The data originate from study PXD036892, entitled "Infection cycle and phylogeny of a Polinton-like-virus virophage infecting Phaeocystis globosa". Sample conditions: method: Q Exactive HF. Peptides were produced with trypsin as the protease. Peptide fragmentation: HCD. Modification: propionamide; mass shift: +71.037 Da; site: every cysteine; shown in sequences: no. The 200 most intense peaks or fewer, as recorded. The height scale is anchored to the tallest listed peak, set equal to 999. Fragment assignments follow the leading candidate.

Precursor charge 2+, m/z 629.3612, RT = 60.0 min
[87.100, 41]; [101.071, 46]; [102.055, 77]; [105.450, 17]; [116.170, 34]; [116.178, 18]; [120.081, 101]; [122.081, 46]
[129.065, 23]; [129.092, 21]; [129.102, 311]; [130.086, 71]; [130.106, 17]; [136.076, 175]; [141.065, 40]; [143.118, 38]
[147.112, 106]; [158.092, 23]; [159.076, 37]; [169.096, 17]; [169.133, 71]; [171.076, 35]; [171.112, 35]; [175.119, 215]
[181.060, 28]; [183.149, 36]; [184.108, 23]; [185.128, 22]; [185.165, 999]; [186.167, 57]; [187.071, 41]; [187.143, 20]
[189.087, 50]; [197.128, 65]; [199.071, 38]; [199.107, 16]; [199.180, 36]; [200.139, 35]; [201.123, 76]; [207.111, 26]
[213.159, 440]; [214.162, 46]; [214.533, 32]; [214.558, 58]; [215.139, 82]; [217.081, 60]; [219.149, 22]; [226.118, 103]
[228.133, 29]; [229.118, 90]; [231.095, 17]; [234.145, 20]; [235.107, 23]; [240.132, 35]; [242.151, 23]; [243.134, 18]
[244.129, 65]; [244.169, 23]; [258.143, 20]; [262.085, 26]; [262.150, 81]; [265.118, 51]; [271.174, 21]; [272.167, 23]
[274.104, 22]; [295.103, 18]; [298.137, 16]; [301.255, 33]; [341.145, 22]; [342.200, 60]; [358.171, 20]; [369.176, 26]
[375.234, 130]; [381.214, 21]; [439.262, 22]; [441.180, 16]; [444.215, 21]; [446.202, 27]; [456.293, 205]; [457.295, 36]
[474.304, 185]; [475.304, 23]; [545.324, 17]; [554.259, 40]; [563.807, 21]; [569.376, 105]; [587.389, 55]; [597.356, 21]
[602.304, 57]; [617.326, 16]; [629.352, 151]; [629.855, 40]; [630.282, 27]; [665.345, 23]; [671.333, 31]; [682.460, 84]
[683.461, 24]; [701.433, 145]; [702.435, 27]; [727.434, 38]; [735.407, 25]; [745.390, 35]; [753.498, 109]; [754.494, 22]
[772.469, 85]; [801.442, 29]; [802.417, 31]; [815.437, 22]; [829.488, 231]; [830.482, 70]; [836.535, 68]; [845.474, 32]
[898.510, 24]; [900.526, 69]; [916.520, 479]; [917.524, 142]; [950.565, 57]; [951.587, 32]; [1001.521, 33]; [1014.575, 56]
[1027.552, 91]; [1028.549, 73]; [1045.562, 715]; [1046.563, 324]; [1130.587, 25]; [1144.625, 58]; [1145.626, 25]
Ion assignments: no assignments
Proposed peptides: unassigned
Measured neutral mass: 1256.708 Da